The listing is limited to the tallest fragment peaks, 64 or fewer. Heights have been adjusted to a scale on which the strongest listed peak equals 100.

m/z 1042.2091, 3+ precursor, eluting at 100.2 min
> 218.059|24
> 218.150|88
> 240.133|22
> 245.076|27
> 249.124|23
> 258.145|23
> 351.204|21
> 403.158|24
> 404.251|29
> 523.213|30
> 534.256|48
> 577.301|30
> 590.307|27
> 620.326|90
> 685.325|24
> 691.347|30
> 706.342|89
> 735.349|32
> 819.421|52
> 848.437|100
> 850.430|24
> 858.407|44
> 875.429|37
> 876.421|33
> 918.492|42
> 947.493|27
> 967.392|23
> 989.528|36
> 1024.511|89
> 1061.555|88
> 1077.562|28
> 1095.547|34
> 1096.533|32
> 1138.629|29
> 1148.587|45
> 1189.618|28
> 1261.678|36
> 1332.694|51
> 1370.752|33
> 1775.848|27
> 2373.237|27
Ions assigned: y2 at 218.150, y4 at 404.251, y6 at 620.326, y7 at 735.349, y8 at 848.437, y9 at 947.493, y10 at 1061.555, y11 at 1148.587, y12 at 1261.678, y13 at 1332.694, b5 at 534.256, b8 at 875.429, y5-H2O++ at 258.145, b4-H2O at 403.158, b8-NH3 at 858.407, b23-NH3 at 2373.237, a2 at 249.124, int. DE at 245.076, int. PPPGLD at 577.301
First choice: EFSGLLNNPPPGLDELVALSNVLDSESVAK [good]
Modifications: none
Monoisotopic mass: 3123.5976 Da
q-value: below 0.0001
Protein match: AAA+ ATPase domain-containing protein (PTTT1_LOCUS27488, A0A8J9T7K3)
Residues: 213-242
Residues whose order the peaks leave open: E1-L5, L6-N8, P9-V17, S25-E26, S27-V28, A29-K30

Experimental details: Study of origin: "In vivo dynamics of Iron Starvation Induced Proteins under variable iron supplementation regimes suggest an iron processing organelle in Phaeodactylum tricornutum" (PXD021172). Material from Phaeodactylum tricornutum was analysed. The sample: material: cells. Digestion of the proteins employed trypsin. Run on Q Exactive Plus.